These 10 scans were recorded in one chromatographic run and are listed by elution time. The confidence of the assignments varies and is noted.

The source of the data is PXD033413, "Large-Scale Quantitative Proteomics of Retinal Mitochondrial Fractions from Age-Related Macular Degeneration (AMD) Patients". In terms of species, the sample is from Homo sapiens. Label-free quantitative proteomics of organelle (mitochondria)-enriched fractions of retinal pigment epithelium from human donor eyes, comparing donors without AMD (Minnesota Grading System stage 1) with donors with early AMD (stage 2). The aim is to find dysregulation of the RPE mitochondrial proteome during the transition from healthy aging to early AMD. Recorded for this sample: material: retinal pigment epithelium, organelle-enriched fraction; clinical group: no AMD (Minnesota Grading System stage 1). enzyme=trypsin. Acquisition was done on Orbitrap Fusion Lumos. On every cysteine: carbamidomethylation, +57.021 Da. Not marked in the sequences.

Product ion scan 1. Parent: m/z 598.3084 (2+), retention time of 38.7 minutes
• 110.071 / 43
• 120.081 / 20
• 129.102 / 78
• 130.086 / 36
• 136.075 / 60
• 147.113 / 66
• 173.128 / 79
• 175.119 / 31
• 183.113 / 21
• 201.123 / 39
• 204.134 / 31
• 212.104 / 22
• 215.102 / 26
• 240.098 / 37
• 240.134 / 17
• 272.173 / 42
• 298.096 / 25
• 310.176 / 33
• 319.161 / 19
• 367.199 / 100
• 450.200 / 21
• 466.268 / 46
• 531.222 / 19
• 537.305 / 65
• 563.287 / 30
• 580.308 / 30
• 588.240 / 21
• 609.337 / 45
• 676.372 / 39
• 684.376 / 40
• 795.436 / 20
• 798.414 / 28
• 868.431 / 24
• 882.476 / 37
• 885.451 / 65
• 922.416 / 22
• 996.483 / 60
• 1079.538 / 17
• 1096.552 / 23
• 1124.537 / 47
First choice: VT(-18.01)QSNFAVGYK (highly likely)
Molecular formula: C55H82N14O16
Mass error: -0.9 ppm
Explained intensity: 52%
Marked peaks:
120.08	Imm-F
129.10	y1-H2O+
130.09	y1-NH3+
136.08	Imm-Y
147.11	y1+
183.11	b2+
212.10	internal-T(-18.01)Q
310.18	y2+
367.20	y3+
466.27	y4+
537.31	y5+
684.38	y6+
798.41	y7+
868.43	b9-H2O+
885.45	y8+
996.48	y9-NH3+
1096.55	y10+

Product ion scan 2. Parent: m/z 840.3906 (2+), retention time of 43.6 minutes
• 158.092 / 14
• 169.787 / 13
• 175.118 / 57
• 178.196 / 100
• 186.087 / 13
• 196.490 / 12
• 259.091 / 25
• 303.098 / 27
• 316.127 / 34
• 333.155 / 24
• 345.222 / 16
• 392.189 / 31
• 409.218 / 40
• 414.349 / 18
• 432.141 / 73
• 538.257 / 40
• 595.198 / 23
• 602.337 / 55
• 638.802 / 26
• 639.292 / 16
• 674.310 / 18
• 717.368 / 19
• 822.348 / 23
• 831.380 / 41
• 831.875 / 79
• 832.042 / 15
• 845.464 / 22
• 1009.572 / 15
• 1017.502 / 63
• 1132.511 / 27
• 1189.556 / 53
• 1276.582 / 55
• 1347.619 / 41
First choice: QGFASGDGDKDAWAVR (almost certain)
Molecular formula: C72H106N22O25
Mass error: -2.0 ppm
Explained intensity: 56%
Marked peaks:
158.09	a2+
175.12	y1+
186.09	b2+
316.13	b3-NH3+
333.16	b3+
345.22	y3+
602.34	y5+
638.80	y12++
674.31	y13++
717.37	y6+
831.38	p-H2O++
831.88	p-NH3++
845.46	y7+
1017.50	y9+
1189.56	y11+
1276.58	y12+
1347.62	y13+

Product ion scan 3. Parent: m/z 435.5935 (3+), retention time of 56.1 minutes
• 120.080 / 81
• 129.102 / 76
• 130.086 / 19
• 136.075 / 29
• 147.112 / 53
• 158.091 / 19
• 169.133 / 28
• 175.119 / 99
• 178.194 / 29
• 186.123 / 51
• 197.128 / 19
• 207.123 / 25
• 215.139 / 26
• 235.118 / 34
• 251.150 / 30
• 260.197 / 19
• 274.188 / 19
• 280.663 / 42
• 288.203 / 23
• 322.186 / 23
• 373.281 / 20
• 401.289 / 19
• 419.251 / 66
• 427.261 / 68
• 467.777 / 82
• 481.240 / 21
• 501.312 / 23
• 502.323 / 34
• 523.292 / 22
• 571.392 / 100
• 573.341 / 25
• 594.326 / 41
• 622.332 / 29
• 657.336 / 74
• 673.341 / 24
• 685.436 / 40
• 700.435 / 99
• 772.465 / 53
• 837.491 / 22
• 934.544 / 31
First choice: KLEPHEGLLLR (almost certain)
Molecular formula: C59H101N17O16
Mass error: -2.0 ppm
Explained intensity: 35%
Marked peaks:
158.09	y1-NH3+
175.12	y1+
288.20	y2+
401.29	y3+
419.25	y7++
467.78	y8++
523.29	y9-H2O++
571.39	y5+
700.44	y6+
837.49	y7+
934.54	y8+

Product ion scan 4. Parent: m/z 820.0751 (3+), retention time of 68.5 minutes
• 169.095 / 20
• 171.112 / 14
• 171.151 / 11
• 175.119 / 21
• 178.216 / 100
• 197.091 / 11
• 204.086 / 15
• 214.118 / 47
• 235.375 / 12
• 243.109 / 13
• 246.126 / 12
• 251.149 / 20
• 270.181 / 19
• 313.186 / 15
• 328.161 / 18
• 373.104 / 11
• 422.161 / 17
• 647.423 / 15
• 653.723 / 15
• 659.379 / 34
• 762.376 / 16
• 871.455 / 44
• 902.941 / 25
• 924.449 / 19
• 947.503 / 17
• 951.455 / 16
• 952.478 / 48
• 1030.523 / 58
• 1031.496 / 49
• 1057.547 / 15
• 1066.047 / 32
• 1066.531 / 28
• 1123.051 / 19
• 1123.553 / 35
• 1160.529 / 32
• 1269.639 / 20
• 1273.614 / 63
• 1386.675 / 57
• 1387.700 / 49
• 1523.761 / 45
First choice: VNNAGVVSGHHLLECPDELIER (almost certain)
Molecular formula: C104H168N32O35S
Mass error: -1.5 ppm
Explained intensity: 61%
Marked peaks:
175.12	y1+
197.09	b2-NH3+
214.12	b2+
243.11	internal-NAG
251.15	internal-HL
328.16	b3+
659.38	y5+
762.38	y12++
871.46	y7+
902.94	y15++
952.48	y16++
1030.52	y18++
1031.50	y8+
1066.05	y19++
1123.05	y20++
1123.55	y20++ isotope
1160.53	y9+
1273.61	y10+
1386.68	y11+
1523.76	y12+

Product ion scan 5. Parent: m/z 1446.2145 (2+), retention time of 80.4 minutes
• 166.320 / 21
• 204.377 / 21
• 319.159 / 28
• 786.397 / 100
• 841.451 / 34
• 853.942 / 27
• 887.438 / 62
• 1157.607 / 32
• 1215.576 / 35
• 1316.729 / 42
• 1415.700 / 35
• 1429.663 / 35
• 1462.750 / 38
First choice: IVQTYHVNMAGTNPYTTITPQEIN(+0.98)GK (about even)
Marked peaks:
319.16	y3+
786.40	y7+
841.45	b7+
887.44	y8+
1429.66	b13+
1462.75	y13+

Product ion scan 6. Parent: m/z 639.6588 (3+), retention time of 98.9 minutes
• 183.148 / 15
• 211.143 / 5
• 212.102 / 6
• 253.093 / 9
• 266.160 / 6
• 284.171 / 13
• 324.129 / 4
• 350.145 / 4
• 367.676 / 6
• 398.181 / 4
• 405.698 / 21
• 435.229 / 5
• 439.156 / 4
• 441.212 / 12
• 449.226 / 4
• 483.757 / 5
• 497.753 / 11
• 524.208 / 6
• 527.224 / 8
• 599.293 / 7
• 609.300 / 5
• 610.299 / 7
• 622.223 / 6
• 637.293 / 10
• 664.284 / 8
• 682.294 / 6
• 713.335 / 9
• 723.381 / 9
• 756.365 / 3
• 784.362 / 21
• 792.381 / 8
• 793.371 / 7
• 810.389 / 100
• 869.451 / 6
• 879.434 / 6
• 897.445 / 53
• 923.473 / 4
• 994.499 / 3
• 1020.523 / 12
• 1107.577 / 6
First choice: no confident match

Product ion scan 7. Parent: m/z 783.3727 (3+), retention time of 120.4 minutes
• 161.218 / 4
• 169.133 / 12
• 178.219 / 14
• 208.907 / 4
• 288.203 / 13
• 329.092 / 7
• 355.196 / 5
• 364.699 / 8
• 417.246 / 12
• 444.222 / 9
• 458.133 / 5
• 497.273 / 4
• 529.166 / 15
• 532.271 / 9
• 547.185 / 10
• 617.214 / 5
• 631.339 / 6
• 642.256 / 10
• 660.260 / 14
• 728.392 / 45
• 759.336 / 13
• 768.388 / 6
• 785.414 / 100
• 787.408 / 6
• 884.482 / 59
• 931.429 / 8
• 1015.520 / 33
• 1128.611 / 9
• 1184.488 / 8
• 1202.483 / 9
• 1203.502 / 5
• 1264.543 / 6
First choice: EGCEAIVDTGTSLMVGPVDEVR(+14.02) (more likely than not); alternatively EGCEAIVDTGTSLMVGPVDE(+14.02)VR (less likely)
Too few site-determining ions to place the modification firmly.
Marked peaks for the first candidate:
288.20	y2+
329.09	b3-H2O+
364.70	y6++
417.25	y3+
458.13	b4-H2O+
529.17	b5-H2O+
532.27	y4+
547.19	b5+
631.34	y5+
642.26	b6-H2O+
660.26	b6+
728.39	y6+
759.34	b7+
768.39	y7-NH3+
785.41	y7+
884.48	y8+
1015.52	y9+
1128.61	y10+
1202.48	b12-H2O+

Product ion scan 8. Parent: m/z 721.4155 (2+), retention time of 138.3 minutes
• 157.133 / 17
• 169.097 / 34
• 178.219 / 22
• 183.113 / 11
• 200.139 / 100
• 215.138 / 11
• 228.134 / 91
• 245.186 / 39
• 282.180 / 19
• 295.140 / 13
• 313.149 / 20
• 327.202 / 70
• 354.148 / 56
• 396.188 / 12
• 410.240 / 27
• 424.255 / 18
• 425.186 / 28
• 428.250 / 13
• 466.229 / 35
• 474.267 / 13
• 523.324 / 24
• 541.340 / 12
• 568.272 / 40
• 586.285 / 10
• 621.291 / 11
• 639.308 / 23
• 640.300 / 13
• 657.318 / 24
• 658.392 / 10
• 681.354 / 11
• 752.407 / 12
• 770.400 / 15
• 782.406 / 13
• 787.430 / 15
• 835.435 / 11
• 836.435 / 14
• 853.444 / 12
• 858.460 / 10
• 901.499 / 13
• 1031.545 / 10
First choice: NLVTLPNTTATAIL (highly likely)
Molecular formula: C64H112N16O21
Mass error: -1.6 ppm
Explained intensity: 45%
Marked peaks:
200.14	a2+
215.14	internal-TL
228.13	b2+
245.19	y2+
295.14	internal-PNT-H2O
313.15	internal-PNT
327.20	b3+
410.24	b4-H2O+
428.25	b4+
523.32	b5-H2O+
586.29	internal-PNTTAT
901.50	y9+

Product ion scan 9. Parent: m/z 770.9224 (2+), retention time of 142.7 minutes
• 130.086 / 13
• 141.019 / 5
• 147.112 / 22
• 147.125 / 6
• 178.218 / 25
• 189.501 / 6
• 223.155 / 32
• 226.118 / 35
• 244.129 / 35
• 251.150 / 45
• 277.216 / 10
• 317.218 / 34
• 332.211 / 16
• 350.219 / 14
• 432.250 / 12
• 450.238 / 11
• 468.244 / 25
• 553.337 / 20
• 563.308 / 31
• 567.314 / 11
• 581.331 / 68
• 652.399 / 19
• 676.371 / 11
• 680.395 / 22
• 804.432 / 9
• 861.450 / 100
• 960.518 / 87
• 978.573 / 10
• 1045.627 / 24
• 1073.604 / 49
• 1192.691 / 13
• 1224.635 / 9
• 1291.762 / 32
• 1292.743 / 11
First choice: (-18.01)-EIDKIVGQLMDGLK (more likely than not)
Marked peaks:
130.09	y1-NH3+
147.11	y1+
244.13	internal-DK
317.22	y3+
432.25	y4+
450.24	b4-H2O+
468.24	b4+
553.34	a5+
581.33	b5+
652.40	a6+
676.37	y6+
680.40	b6+
804.43	y7+
861.45	y8+
960.52	y9+
978.57	b9+
1073.60	y10+
1224.64	b11+

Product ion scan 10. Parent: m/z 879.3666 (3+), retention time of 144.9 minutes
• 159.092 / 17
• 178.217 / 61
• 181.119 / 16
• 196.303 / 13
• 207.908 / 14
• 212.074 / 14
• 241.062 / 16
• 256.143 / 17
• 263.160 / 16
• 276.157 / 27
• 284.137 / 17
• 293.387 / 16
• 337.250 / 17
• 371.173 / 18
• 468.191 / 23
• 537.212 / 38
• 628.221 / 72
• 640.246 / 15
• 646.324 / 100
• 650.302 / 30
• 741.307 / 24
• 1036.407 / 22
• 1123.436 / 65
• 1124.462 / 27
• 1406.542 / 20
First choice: CPIN(-17.03)CLLGDFGPWSDCDPCIEK (about even)
Marked peaks:
159.09	Imm-W
256.14	internal-PW-CO
276.16	y2+
284.14	internal-PW
371.17	b3+
468.19	b4+
628.22	b5+
646.32	y5+
741.31	b6+
1036.41	y8+
1123.44	y9+
1124.46	y19-H2O++